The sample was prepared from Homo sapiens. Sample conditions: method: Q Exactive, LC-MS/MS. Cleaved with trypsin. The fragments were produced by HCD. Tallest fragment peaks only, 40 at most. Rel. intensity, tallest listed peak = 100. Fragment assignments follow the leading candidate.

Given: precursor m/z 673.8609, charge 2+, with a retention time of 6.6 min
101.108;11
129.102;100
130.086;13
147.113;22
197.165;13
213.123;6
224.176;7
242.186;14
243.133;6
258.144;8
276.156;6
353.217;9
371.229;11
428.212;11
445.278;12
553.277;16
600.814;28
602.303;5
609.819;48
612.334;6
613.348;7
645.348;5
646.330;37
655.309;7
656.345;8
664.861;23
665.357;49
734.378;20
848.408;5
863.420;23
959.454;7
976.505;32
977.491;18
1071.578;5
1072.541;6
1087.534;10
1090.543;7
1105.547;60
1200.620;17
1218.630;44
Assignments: 101.108 (a1), 129.102 (y1-H2O), 130.086 (y1-NH3), 147.113 (y1), 224.176 (b2-H2O), 242.186 (b2), 243.133 (internal LE), 258.144 (y2-H2O), 276.156 (y2), 353.217 (b3-H2O), 371.229 (b3), 553.277 (y10^2+), 600.814 (b11^2+), 609.819 (y11^2+), 664.861 (p-H2O^2+), 665.357 (p-NH3^2+), 734.378 (y7), 863.420 (y8), 976.505 (y9), 1071.578 (b10), 1087.534 (y10-H2O), 1105.547 (y10), 1200.620 (b11), 1218.630 (y11)
Putative peptide: KLELESRGSAEK
Match probability: 90%
Other contenders: none found
Elemental formula: C56H99N17O21; Calculated mass: 1345.7201 Da; Measured neutral mass: 1345.707 Da; Order not shown by the fragments: S6-A10